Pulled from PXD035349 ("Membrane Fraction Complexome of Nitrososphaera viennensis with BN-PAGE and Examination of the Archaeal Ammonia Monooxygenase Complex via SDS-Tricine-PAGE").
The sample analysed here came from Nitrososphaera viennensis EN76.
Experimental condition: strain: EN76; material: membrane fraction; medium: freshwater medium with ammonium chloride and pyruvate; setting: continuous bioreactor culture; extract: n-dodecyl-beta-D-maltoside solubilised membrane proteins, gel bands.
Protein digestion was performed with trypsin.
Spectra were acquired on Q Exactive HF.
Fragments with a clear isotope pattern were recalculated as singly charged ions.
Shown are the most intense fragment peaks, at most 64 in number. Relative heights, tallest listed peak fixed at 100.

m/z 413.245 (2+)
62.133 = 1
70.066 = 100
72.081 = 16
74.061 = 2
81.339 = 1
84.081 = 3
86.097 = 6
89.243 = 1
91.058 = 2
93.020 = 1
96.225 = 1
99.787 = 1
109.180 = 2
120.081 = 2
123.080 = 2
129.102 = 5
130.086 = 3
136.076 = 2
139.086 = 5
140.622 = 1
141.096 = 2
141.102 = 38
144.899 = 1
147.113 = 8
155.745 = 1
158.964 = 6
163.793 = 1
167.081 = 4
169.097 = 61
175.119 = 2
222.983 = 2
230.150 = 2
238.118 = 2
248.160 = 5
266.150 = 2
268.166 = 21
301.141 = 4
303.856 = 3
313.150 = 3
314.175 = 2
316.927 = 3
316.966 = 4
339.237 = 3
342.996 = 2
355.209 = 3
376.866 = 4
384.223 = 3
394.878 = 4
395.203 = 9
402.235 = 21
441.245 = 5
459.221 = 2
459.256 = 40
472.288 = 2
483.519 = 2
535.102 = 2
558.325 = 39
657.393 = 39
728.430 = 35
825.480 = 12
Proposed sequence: PAVVGPGTK (99%)
Elemental formula: C37H64N10O11
Cleavages seen: 7 of 8
Protein match: Uncharacterized protein (NVIE_016740, A0A060HS03)
Species: Nitrososphaera viennensis
What each peak is:
62.133 = 1 "?"
70.066 = 100 "P immonium"
72.081 = 16 "V immonium"
74.061 = 2 "T immonium"
81.339 = 1 "?"
84.081 = 3 "K-NH3 immonium"
86.097 = 6 "?"
89.243 = 1 "?"
91.058 = 2 "?"
93.020 = 1 "?"
96.225 = 1 "?"
99.787 = 1 "?"
109.180 = 2 "?"
120.081 = 2 "?"
123.080 = 2 "?"
129.102 = 5 "y1-H2O"
130.086 = 3 "y1-NH3"
136.076 = 2 "?"
139.086 = 5 "?"
140.622 = 1 "?"
141.096 = 2 "?"
141.102 = 38 "a2"
144.899 = 1 "?"
147.113 = 8 "y1"
155.745 = 1 "?"
158.964 = 6 "?"
163.793 = 1 "?"
167.081 = 4 "?"
169.097 = 61 "b2"
175.119 = 2 "?"
222.983 = 2 "?"
230.150 = 2 "y2-H2O"
238.118 = 2 "?"
248.160 = 5 "y2"
266.150 = 2 "?"
268.166 = 21 "b3"
301.141 = 4 "?"
303.856 = 3 "?"
313.150 = 3 "int(GPGT)"
314.175 = 2 "?"
316.927 = 3 "?"
316.966 = 4 "?"
339.237 = 3 "?"
342.996 = 2 "?"
355.209 = 3 "?"
376.866 = 4 "?"
384.223 = 3 "y4-H2O"
394.878 = 4 "?"
395.203 = 9 "?"
402.235 = 21 "y4"
441.245 = 5 "y5-H2O"
459.221 = 2 "?"
459.256 = 40 "y5"
472.288 = 2 "?"
483.519 = 2 "?"
535.102 = 2 "?"
558.325 = 39 "y6"
657.393 = 39 "y7"
728.430 = 35 "y8"
825.480 = 12 "p"